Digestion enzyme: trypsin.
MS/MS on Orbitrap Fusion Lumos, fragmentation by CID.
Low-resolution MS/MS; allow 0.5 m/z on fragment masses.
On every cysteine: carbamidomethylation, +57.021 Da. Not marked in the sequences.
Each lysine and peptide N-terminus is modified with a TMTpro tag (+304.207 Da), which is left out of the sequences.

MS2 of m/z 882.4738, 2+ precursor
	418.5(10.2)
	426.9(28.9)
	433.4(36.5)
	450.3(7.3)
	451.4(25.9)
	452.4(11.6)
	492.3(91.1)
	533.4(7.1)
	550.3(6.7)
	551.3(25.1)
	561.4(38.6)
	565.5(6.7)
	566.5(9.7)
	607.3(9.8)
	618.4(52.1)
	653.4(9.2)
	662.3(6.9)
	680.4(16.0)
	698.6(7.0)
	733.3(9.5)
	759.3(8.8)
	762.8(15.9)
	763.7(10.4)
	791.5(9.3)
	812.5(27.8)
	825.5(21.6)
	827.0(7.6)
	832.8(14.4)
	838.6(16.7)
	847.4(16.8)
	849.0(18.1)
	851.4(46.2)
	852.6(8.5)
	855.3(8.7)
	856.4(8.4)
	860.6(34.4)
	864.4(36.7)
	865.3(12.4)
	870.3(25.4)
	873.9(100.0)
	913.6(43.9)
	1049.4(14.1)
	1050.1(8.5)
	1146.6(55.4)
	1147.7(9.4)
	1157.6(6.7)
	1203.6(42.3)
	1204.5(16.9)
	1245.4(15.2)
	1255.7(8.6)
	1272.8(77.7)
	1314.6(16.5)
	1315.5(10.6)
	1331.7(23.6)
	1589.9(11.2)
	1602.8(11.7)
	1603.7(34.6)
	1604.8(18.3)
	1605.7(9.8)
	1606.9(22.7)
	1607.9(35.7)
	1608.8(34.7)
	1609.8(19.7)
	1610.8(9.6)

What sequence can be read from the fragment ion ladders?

The precursor appears at m/z 882.4738 with charge 2+; its neutral mass is 1762.933 Da.

y ladder, read from the C-terminal end, beginning with water plus a proton (19.018):
y? 492.3: +473.3 = a gap of unknown composition
y? 607.3: +115.0 = D
y? 851.4: +244.1 = perhaps D + E, or F + P, or L/I + M, or M(+15.99) + P (order unknown)
y? 1049.4: +198.0 = perhaps P + T, or V + V (order unknown)
y? 1146.6: +97.2 = P
y? 1203.6: +57.0 = G
y? 1331.7: +128.1 = Q
From the last y ion up to MH+: 432.2 = Q with the terminal +304.21

Here is the b series, read from the N-terminus and starting from a proton (1.007):
b1 433.4: +432.4 = Q with the terminal +304.21
b2 561.4: +128.0 = Q
b3 618.4: +57.0 = G
b5 812.5: +194.1 = perhaps G + H, or P + P (order unknown)
b6 913.6: +101.1 = T
b8 1157.6: +244.0 = perhaps D + E, or F + P, or L/I + M, or M(+15.99) + P (order unknown)
b9 1272.8: +115.2 = D
b? 1589.9: +317.1 = perhaps M + W (order unknown)
(MH+ - H2O) less the final b ion: 156.0 = R

b 812.5 plus y 1049.4 differs from the neutral mass plus two protons by 97.0 = P

Result: QQGPPT[gap 244.0]D[gap 317.1]R, incomplete where a mass is shown.

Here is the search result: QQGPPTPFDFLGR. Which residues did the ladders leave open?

PF weighs 244.121, for the gap of 244.0.
FLG weighs 317.174, for the gap of 317.1.
Total: 1762.933 Da calculated, 1762.933 Da from the precursor.

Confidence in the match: 99%
Fragment ions:
433.4  b1
492.3  y4
533.4  a2
561.4  b2
607.3  y5
618.4  b3
698.6  b4-17
812.5  b5
851.4  y7
852.6  y7 iso1
873.9  prec-18^2
913.6  b6
1049.4  y9
1146.6  y10
1147.7  y10 iso1
1157.6  b8
1203.6  y11
1204.5  y11 iso1
1255.7  b9-17
1272.8  b9
1314.6  y12-17
1315.5  y12-17 iso1
1331.7  y12
1589.9  b12